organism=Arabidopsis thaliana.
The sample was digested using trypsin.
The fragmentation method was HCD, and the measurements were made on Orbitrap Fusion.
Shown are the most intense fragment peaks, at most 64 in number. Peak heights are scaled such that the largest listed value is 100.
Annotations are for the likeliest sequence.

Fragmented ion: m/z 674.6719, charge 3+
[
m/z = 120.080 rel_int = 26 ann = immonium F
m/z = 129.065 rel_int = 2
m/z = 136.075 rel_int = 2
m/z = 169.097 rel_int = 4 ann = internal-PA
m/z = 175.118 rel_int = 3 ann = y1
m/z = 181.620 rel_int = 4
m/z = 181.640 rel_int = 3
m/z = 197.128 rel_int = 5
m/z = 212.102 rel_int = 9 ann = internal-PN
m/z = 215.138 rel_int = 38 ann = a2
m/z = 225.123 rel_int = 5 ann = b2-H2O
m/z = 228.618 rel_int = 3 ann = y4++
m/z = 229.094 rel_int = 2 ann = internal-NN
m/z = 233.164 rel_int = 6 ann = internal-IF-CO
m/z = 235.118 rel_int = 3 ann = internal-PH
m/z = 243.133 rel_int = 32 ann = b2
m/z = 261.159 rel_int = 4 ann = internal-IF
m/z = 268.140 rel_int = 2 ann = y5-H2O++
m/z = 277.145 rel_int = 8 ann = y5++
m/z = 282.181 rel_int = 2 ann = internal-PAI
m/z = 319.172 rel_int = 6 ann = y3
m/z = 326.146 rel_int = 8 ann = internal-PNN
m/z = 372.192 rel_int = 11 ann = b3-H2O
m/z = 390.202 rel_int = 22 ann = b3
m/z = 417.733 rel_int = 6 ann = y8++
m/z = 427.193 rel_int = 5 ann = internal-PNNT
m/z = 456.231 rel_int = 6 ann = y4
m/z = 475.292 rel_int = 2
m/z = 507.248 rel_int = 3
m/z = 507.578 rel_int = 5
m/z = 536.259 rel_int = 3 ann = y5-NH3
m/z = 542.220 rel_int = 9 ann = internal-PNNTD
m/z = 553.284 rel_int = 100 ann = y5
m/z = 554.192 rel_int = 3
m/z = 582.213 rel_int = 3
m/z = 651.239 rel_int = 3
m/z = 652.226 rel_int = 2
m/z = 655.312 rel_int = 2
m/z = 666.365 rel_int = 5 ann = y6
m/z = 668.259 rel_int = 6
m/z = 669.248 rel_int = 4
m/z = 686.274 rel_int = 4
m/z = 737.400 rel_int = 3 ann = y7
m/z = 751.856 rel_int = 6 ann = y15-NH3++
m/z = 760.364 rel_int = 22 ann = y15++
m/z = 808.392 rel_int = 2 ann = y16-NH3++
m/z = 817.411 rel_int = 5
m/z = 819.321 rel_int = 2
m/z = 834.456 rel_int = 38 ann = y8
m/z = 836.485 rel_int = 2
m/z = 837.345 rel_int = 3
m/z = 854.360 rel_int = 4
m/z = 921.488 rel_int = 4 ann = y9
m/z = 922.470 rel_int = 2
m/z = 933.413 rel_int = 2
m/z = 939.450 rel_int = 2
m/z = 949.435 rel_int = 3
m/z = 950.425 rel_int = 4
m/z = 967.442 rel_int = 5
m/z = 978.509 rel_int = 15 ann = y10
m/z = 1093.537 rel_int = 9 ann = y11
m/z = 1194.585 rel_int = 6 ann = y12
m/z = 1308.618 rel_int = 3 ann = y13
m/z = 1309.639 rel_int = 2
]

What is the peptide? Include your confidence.
EIFLPNNTDGSPAIPHGSR (prob. 0.99)

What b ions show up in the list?
b2 and b3.

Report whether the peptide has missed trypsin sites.
The peptide contains none.